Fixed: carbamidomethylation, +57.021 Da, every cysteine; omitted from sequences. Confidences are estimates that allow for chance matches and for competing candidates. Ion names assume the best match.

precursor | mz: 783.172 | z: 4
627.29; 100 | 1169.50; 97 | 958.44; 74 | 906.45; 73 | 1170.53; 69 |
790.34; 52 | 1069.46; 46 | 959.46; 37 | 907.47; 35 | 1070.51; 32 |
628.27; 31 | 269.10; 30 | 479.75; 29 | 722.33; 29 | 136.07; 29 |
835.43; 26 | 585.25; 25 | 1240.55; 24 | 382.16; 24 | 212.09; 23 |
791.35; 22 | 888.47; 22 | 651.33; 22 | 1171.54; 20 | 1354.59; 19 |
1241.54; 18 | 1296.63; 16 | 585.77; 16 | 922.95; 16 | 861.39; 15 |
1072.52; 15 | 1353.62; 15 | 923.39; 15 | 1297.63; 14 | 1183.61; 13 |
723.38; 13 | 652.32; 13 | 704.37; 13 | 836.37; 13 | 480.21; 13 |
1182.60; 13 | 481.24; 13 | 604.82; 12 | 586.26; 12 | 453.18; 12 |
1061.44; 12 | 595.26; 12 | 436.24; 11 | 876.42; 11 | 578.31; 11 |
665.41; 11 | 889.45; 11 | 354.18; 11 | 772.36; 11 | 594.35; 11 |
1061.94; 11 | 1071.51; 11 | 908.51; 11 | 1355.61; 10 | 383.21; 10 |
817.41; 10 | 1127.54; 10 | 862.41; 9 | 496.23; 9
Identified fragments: y5 at 627.29, y6 at 790.34, y7 at 861.39, y8 at 958.44, y8^2 at 479.75, y9 at 1072.52, y10 at 1169.50, y10^2 at 585.25, y11 at 1240.55, y12 at 1353.62, b6 at 651.33, b7 at 722.33, b8 at 835.43, b9 at 906.45, b10 at 1069.46, b11 at 1182.60, y6-H2O at 772.36, b7-H2O at 704.37, b8-H2O at 817.41, b9-H2O at 888.47, b12 or y24^2 at 1296.63, imm Y at 136.07, y5 isotope at 628.27, b7 isotope at 723.38, y6 isotope at 791.35, b8 isotope at 836.37, y7 isotope at 862.41, b9-H2O isotope at 889.45, b9 isotope at 907.47, y8 isotope at 959.46, b10 isotope at 1070.51, y10 isotope at 1170.53, y11 isotope at 1241.54
Putative peptide: EGLTHLALAYINPGNLVLAPNPAYPAHFR
Assignment confidence: very strong, 99%
Other contenders: none in contention
Chemical formula: C146H221N39O38; Share of listed intensity explained: 71%; Bond coverage: 14 of 28; Organism: Trichodesmium erythraeum; Observed mass: 3128.659 Da; Order not fixed by the main ion series: E1-L6, N12-V17, P25-R29

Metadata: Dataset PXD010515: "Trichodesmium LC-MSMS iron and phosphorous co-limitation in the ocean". Species: Trichodesmium erythraeum IMS101. Experimental condition: strain: IMS101. Proteins were cut into peptides with trypsin. These spectra were measured on Orbitrap Fusion. MS2 resolution: low (0.5 m/z tolerance).